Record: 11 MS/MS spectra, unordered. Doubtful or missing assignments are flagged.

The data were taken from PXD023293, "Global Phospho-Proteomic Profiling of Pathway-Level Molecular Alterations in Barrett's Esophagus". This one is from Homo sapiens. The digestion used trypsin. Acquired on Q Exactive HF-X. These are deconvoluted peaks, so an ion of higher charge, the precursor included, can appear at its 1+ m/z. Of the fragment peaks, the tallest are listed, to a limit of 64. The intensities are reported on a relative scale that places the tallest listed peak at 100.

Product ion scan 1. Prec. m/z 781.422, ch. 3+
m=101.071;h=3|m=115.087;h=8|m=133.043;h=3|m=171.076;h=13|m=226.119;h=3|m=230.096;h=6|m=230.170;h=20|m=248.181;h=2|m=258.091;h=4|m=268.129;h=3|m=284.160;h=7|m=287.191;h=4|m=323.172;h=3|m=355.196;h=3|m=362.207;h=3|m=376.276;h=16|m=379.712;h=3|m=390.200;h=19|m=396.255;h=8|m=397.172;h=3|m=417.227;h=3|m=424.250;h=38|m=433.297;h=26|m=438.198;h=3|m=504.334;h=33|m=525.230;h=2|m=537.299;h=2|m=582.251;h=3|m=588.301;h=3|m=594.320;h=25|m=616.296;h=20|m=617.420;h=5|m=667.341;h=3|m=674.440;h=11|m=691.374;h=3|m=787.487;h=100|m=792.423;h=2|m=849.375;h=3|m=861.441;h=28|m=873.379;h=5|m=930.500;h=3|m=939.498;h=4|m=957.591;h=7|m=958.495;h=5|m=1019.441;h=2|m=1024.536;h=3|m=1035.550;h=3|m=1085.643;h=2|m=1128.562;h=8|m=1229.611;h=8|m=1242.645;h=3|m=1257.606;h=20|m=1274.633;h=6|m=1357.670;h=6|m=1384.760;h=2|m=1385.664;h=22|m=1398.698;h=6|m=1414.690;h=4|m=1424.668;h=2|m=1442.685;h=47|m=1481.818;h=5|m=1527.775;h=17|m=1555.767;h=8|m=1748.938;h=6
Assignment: (tmt)-GHP(ox)GPP(ox)GPP(ox)GEQGLP(ox)GLAGK(tmt)
Probability: 75%
Next best: none
Peak annotations: 101.07 imm. Q, 171.08 internal P(ox)G, 230.17 tag ion, 268.13 internal P(ox)GP, 284.16 internal GLP(ox), 287.19 b1, 355.20 internal P(ox)GLA, 376.28 y1, 396.26 a2, 397.17 internal PP(ox)GE, 424.25 b2, 433.30 y2, 438.20 internal P(ox)GPP(ox)G, 504.33 y3, 525.23 internal PP(ox)GEQ, 537.30 b3, 582.25 internal PP(ox)GEQG, 594.32 b4, 617.42 y4, 674.44 y5, 691.37 b5, 787.49 y6, 861.44 b7, 930.50 a8, 957.59 y8, 958.50 b8, 1085.64 y9, 1128.56 b10, 1229.61 a11, 1257.61 b11, 1357.67 a12, 1384.76 y12, 1385.66 b12, 1414.69 a13, 1424.67 b13-H2O, 1442.69 b13, 1481.82 y13, 1527.78 a14, 1555.77 b14, 1748.94 y16

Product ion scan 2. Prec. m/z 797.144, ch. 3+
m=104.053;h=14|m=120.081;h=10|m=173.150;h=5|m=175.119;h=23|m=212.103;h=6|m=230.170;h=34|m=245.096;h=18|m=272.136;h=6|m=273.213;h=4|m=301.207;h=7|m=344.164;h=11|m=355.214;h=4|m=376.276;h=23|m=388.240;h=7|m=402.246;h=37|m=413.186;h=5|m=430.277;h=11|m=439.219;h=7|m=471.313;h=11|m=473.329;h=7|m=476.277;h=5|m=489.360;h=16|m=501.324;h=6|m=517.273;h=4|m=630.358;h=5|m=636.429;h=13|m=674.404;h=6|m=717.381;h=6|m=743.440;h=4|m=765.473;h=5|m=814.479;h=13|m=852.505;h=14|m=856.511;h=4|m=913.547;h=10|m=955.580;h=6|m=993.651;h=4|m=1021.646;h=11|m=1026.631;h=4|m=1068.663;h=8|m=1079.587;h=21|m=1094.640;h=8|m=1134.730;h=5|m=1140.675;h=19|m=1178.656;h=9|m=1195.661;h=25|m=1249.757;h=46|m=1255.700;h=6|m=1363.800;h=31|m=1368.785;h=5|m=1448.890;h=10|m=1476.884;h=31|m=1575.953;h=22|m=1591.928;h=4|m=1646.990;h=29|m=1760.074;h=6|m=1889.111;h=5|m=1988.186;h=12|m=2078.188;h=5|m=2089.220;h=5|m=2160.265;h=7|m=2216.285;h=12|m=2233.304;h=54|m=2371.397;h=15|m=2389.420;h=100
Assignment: (tmt)-ASIYK(tmt)LDNLVAILDINR
Probability: 99%
Next best: none
Chemical formula: C103[13C]8H187N25[15N]2O30
Theoretical neutral mass: 2388.4146 Da
Source protein: Transketolase (TKT, P29401)
Position in protein: 170-186
Species: Homo sapiens
Termini: one end was not made by the enzyme
Peak annotations: 175.12 y1, 230.17 tag ion, 272.14 y2-NH3, 273.21 a1, 301.21 b1, 388.24 b2, 402.25 y3, 473.33 a3, 501.32 b3, 517.27 y4, 630.36 y5, 743.44 y6, 814.48 y7, 913.55 y8, 993.65 a5, 1021.65 b5, 1026.63 y9, 1134.73 b6, 1140.68 y10, 1249.76 b7, 1255.70 y11, 1363.80 b8, 1368.79 y12, 1448.89 a9, 1476.88 b9, 1575.95 b10, 1646.99 b11, 1760.07 b12, 1889.11 y14, 1988.19 b14, 2089.22 y16, 2389.42 p

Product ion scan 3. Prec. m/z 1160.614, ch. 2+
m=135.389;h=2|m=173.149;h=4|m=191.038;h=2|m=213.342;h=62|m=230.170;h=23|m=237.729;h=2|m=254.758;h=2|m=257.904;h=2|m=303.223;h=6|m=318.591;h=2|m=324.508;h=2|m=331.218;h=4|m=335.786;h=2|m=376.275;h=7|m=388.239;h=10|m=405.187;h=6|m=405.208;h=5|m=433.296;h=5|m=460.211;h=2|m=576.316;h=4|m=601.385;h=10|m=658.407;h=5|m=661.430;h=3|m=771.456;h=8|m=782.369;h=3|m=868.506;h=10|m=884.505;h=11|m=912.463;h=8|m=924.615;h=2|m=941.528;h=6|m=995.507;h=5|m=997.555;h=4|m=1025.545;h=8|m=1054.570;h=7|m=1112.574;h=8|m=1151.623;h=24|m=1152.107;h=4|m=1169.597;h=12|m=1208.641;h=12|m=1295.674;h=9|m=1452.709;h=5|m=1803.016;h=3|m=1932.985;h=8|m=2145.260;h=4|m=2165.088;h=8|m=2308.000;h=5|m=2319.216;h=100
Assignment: (tmt)-TGP(ox)P(ox)GPSGISGPP(ox)GP(ox)P(ox)GPAGK(tmt)
Probability: 35%
Next best: (tmt)-TGPP(ox)GP(ox)SGISGPP(ox)GP(ox)P(ox)GPAGK(tmt) [35%]
Localization is not certain.
Peak annotations for the leading candidate: 230.17 tag ion, 303.22 a1, 331.22 b1, 376.28 y1, 388.24 b2, 433.30 y2, 576.32 y10²⁺, 601.39 y4, 658.41 y5, 771.46 y6, 884.51 y7, 912.46 b8, 941.53 y8, 995.51 y20²⁺, 997.56 a9, 1025.55 b9, 1054.57 y9, 1112.57 b10, 1151.62 y10, 1152.11 p-NH3²⁺, 1169.60 b11, 1208.64 y11, 1295.67 y12, 1932.99 y19

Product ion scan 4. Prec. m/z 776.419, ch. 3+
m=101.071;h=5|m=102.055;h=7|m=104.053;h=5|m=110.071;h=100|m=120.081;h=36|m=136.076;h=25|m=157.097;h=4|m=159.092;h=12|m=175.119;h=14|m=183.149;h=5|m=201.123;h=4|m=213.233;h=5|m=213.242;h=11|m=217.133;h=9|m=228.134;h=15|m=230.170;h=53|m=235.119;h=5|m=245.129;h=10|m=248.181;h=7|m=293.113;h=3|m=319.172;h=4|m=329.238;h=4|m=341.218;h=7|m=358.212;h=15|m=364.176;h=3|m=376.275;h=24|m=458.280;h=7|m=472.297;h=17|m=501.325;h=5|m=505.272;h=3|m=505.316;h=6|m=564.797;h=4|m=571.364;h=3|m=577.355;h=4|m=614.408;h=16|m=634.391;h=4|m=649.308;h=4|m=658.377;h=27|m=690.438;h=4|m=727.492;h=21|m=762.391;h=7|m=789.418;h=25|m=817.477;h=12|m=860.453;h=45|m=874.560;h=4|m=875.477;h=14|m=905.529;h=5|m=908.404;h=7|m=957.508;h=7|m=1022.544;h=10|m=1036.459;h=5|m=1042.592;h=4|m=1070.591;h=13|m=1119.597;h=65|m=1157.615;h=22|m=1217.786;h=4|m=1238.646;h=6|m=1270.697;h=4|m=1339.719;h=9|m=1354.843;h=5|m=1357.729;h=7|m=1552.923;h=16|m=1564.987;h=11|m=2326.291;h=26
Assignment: (tmt)-ELWMAPLHPFLLQC(cam)VSR picked at isotope +1
Probability: 99%
Next best: none
Chemical formula: C105[13C]4H169N26[15N]O25S2
Theoretical neutral mass: 2325.2329 Da
Source protein: RasGAP-activating-like protein 1 (RASAL1, O95294)
Position in protein: 521-537
Species: Homo sapiens
Peak annotations: 101.07 imm. Q, 102.06 imm. E, 104.05 imm. M, 110.07 imm. H, 120.08 imm. F, 159.09 imm. W, 175.12 y1, 217.13 internal PF-CO, 230.17 tag ion, 235.12 internal HP, 245.13 internal PF, 358.21 internal PFL, 472.30 b2, 649.31 y5, 658.38 b3, 762.39 y6, 789.42 b4, 860.45 b5, 875.48 y7, 957.51 b6, 1022.54 y8, 1042.59 a7, 1070.59 b7, 1119.60 y9, 1238.65 y10-H2O

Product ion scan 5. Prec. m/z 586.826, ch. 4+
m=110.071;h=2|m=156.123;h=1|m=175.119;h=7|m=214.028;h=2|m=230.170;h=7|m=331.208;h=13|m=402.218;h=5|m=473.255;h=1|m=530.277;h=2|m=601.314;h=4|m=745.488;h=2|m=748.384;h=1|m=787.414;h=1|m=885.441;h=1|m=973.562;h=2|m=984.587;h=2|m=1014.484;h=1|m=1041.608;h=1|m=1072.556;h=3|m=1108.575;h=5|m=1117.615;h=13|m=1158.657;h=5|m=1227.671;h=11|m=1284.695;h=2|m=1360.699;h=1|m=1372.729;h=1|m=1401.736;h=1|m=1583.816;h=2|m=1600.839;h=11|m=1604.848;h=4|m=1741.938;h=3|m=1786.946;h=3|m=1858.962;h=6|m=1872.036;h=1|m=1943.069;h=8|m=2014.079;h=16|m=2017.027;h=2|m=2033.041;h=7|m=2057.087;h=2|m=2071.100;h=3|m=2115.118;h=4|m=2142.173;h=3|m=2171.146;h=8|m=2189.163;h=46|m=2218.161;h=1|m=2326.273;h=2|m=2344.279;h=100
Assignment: (tmt)-GDAGPK(tmt)GADGSP(ox)GK(tmt)DGVR
Probability: 70%
Next best: none
Peak annotations: 175.12 y1, 230.17 tag ion, 331.21 y3, 402.22 b2, 473.26 b3, 530.28 b4, 973.56 y7, 984.59 b6, 1041.61 b7, 1117.62 y9, 1227.67 b9, 1284.70 b10, 1360.70 y12, 1872.04 y15, 1943.07 y16, 2014.08 b15, 2071.10 b16, 2344.28 p

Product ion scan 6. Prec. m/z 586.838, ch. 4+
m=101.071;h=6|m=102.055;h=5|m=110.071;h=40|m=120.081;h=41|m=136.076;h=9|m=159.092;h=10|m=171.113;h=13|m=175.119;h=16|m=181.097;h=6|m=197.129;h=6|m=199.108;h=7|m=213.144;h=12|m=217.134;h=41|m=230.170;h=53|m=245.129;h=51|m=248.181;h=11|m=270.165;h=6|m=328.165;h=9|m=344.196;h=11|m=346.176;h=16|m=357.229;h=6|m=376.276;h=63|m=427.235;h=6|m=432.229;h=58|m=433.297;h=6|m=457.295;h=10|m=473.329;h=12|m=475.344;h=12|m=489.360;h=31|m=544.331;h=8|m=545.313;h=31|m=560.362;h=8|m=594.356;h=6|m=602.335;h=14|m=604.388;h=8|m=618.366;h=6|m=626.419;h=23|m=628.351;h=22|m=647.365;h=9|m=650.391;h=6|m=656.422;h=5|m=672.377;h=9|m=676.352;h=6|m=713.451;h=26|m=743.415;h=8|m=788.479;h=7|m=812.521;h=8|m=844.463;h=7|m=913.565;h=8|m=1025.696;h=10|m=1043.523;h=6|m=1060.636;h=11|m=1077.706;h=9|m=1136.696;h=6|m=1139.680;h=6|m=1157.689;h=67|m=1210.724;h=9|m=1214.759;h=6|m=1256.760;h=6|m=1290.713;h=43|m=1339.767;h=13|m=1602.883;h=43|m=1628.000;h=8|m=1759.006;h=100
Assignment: (tmt)-SDITPTPFVPFTVSHLK(tmt)
Probability: 99%
Next best: none
Chemical formula: C105[13C]8H176N22[15N]2O29
Theoretical neutral mass: 2343.3244 Da
Source protein: Phosphopentomutase (PGM2, Q96G03)
Position in protein: 139-155
Species: Homo sapiens
Termini: one end was not made by the enzyme
Peak annotations: 110.07 imm. H, 120.08 imm. F, 171.11 internal TP-CO, 181.10 internal TP-H2O, 197.13 internal VP, 199.11 internal TP, 217.13 internal PF-CO, 230.17 tag ion, 245.13 internal PF, 328.17 internal TPF-H2O, 344.20 internal PFV, 346.18 internal TPF, 357.23 y4²⁺, 376.28 y1, 432.23 b2, 489.36 y2, 545.31 b3, 626.42 y3, 628.35 b4-H2O, 713.45 y4, 743.42 b5, 812.52 y5, 844.46 b6, 913.57 y6, 1060.64 y7, 1139.68 y8-H2O, 1157.69 y8, 1256.76 y9

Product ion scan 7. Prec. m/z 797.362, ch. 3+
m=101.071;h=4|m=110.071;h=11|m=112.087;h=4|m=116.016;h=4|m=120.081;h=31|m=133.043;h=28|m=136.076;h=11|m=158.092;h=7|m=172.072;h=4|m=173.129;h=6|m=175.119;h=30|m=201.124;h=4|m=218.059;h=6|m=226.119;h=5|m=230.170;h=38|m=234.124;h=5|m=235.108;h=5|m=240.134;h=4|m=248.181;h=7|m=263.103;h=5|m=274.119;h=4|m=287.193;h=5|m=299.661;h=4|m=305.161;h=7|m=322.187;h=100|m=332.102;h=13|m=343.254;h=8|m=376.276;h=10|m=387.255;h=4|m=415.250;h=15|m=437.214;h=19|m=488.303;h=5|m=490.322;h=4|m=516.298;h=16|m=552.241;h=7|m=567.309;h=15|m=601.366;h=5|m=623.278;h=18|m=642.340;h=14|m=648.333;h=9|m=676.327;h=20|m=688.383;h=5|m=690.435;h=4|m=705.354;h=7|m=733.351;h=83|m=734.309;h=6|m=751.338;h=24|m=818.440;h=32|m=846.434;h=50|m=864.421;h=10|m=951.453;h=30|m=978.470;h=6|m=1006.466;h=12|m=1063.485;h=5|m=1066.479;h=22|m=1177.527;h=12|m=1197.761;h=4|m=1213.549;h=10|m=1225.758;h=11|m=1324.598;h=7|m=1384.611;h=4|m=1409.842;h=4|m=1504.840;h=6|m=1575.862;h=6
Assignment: (tmt)-GQTC(cam)GLC(cam)GNFN(deam)SIQADDFR
Probability: 99%
Next best: none
Chemical formula: C96[13C]4H153N28[15N]O35S2
Theoretical neutral mass: 2389.0630 Da
Source protein: Mucin-5AC (MUC5AC, P98088)
Position in protein: 565-583
Species: Homo sapiens
Peak annotations: 101.07 imm. Q, 112.09 imm. R-NH3, 120.08 imm. F, 133.04 imm. C(cam), 158.09 y1-NH3, 172.07 internal GN, 173.13 internal SI-CO, 175.12 y1, 201.12 internal SI, 218.06 internal C(cam)G, 230.17 tag ion, 235.11 internal FN(deam)-CO, 263.10 internal FN(deam), 287.19 b1, 305.16 y2-NH3, 322.19 y2, 332.10 internal C(cam)GN, 387.26 a2, 415.25 b2, 437.21 y3, 488.30 a3, 516.30 b3, 552.24 y4, 623.28 y5, 648.33 a4, 676.33 b4, 705.35 a5, 733.35 b5, 734.31 y6-NH3, 751.34 y6, 818.44 a6, 846.43 b6, 864.42 y7, 951.45 y8, 978.47 a7, 1006.47 b7, 1063.49 b8, 1066.48 y9, 1177.53 b9, 1213.55 y10, 1324.60 b10, 1384.61 y12

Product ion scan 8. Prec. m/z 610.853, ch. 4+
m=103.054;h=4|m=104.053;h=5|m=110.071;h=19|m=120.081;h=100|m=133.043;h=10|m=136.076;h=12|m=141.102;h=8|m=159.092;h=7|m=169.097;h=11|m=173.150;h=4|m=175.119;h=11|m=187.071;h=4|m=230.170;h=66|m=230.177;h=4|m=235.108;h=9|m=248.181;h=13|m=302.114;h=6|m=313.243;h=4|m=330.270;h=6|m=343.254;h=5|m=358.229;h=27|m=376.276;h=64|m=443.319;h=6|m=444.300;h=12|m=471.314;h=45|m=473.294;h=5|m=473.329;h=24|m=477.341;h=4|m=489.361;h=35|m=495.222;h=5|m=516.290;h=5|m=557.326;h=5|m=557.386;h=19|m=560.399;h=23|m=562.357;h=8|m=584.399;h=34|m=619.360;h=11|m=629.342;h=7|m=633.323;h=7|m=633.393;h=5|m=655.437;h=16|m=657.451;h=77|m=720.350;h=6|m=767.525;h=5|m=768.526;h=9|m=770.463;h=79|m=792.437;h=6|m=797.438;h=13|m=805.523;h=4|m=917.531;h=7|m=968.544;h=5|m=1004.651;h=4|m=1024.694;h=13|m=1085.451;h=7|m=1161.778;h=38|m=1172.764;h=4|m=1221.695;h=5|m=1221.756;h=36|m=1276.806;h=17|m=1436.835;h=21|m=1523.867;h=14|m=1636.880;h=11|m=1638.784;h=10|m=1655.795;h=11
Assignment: (tmt)-QLLADFSC(cam)N(deam)K(tmt)FPAIK(tmt)
Probability: 98%
Next best: none
Chemical formula: C104[13C]12H185N22[15N]3O29S
Theoretical neutral mass: 2439.3804 Da
Source protein: Protein-glutamine gamma-glutamyltransferase E (TGM3, Q08188)
Position in protein: 670-684
Species: Homo sapiens
Peak annotations: 120.08 imm. F, 133.04 imm. C(cam), 141.10 internal PA-CO, 169.10 internal PA, 187.07 internal AD, 230.17 tag ion, 235.11 internal FS, 358.23 b1, 376.28 y1, 443.32 a2, 471.31 b2, 473.29 internal N(deam)K(tmt), 489.36 y2, 560.40 y3, 584.40 b3, 633.32 internal C(cam)N(deam)K(tmt), 655.44 b4, 657.45 y4, 770.46 b5, 917.53 b6, 1161.78 y6, 1276.81 y7, 1436.84 y8, 1523.87 y9, 1636.88 b10

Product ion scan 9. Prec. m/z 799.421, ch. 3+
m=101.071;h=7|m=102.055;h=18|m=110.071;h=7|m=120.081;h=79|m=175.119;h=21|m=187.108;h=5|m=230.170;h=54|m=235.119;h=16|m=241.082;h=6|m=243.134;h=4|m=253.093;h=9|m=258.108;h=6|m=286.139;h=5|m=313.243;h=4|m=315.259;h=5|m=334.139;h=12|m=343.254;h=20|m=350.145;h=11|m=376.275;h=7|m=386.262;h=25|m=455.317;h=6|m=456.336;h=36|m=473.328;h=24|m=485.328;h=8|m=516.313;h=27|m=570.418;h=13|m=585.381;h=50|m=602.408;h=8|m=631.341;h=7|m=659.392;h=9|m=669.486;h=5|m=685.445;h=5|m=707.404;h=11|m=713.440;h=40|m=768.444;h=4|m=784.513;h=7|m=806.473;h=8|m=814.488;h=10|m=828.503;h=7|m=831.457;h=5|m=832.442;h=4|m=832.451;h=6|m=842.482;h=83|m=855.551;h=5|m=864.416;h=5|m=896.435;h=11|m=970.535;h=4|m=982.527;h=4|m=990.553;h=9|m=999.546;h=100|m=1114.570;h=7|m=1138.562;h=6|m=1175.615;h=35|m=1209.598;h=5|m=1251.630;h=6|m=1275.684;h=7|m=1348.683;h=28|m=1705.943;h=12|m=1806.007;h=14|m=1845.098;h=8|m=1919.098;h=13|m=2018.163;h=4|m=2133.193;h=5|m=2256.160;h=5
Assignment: (tmt)-FGEFGEIEAIELPM(ox)DPK(tmt)
Probability: 45%
Next best: (tmt)-FGEFGEIEAIELP(ox)MDPK(tmt) [15%]
Localization is not certain.
Peak annotations for the leading candidate: 102.06 imm. E, 120.08 imm. F, 230.17 tag ion, 376.28 y1, 455.32 y2-H2O, 473.33 y2, 768.44 y5-CH4SO, 832.44 y5, 896.44 b6, 1138.56 b8, 1209.60 b9

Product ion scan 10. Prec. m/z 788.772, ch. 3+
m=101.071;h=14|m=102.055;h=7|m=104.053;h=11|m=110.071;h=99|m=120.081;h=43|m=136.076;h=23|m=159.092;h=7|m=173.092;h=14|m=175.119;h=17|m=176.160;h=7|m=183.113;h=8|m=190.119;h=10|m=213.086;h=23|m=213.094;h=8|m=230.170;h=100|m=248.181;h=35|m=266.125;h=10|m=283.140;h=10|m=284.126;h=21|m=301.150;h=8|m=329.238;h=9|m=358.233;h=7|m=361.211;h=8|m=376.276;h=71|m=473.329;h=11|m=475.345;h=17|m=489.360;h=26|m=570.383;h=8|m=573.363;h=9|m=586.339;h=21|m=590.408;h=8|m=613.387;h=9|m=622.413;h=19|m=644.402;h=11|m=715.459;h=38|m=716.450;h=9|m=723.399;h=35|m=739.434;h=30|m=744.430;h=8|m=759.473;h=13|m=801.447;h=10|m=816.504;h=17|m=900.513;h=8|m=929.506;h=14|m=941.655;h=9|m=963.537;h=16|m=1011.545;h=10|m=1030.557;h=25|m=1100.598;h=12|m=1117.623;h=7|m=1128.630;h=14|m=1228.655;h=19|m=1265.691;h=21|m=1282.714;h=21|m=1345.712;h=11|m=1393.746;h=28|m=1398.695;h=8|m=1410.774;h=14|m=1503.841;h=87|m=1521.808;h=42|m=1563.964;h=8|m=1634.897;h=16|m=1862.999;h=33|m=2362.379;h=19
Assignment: (tmt)-VIGNMGQTM(ox)EQLTPELK(tmt) picked at isotope +1
Probability: 90%
Next best: none
Chemical formula: C96[13C]8H177N23[15N]2O32S2
Theoretical neutral mass: 2362.2642 Da
Source protein: Apolipoprotein B-100 (APOB, P04114)
Position in protein: 491-507
Species: Homo sapiens
Peak annotations: 101.07 imm. Q, 102.06 imm. E, 104.05 imm. M, 230.17 tag ion, 329.24 b1, 358.23 y4²⁺, 376.28 y1, 489.36 y2, 613.39 b4, 715.46 y4, 744.43 b5, 801.45 b6, 816.50 y5, 929.51 b7, 1030.56 b8

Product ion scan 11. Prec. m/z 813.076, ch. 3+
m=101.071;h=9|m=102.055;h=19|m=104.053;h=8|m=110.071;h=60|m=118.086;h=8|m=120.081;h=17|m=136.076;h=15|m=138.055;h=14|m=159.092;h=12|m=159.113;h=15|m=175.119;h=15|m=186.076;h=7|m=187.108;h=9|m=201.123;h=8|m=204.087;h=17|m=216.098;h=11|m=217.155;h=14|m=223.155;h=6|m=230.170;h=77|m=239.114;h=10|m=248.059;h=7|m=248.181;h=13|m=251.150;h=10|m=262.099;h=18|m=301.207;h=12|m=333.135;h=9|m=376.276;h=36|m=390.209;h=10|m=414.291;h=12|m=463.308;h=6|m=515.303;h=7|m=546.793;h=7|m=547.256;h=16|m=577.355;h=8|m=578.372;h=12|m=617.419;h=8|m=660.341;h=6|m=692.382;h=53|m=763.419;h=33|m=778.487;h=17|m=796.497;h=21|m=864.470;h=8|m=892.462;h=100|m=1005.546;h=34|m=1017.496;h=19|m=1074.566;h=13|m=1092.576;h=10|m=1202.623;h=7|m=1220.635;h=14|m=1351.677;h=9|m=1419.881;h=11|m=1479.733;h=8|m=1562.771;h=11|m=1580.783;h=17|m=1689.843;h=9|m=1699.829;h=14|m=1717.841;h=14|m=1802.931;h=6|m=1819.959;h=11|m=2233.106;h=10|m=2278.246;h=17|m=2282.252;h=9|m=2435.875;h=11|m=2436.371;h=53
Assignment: (tmt)-ALYDAELSQMQTHISDTSVV
Probability: 99%
Next best: none
Chemical formula: C102[13C]4H170N25[15N]O37S
Theoretical neutral mass: 2436.2045 Da
Termini: one end was not made by the enzyme
Peak annotations: 101.07 imm. Q, 102.06 imm. E, 104.05 imm. M, 110.07 imm. H, 118.09 y1, 136.08 imm. Y, 159.11 internal SV-CO, 187.11 internal SV, 201.12 internal LS, 216.10 internal SQ, 217.16 y2, 223.16 internal HI-CO, 230.17 tag ion, 239.11 internal TH, 251.15 internal HI, 301.21 b1, 414.29 b2, 577.36 b3, 692.38 b4, 763.42 b5, 864.47 a6, 892.46 b6, 1005.55 b7, 1074.57 b8-H2O, 1092.58 b8, 1202.62 b9-H2O, 1220.64 b9, 1351.68 b10, 1479.73 b11, 1562.77 b12-H2O, 1580.78 b12, 1689.84 a13, 1699.83 b13-H2O, 1717.84 b13